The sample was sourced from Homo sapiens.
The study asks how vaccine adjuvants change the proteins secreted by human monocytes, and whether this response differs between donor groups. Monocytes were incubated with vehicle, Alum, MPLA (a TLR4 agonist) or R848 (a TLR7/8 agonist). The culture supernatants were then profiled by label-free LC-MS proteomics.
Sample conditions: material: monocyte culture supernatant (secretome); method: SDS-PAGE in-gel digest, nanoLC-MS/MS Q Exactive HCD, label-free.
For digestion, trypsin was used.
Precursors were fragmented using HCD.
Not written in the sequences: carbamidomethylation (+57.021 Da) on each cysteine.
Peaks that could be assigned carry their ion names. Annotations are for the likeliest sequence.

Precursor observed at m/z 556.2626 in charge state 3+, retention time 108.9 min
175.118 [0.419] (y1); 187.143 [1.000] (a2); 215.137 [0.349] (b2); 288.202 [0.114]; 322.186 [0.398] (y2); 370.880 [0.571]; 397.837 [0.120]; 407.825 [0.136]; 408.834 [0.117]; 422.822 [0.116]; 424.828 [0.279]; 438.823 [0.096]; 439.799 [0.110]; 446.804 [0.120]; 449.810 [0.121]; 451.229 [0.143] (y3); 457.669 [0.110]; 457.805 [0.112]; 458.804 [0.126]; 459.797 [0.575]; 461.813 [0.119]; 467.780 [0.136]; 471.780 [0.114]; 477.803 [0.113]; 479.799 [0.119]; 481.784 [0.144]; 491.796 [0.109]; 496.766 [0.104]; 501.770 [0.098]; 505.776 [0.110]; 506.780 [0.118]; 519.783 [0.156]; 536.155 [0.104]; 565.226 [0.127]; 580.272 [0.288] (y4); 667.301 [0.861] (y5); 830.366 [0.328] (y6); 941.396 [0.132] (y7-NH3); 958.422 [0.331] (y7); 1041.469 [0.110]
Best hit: TLFSLM[Oxidation]QYSEEFR
ID confidence: 99%
PTMs: oxidation on M6
Molecular formula: C75H111N17O24S
Calculated mass: 1665.7709 Da
Precursor error: -2.9 ppm
Intensity explained: 48%
From protein: Integrin alpha-M (ITGAM, P11215)
Location: 185-197
Protein's organism: Homo sapiens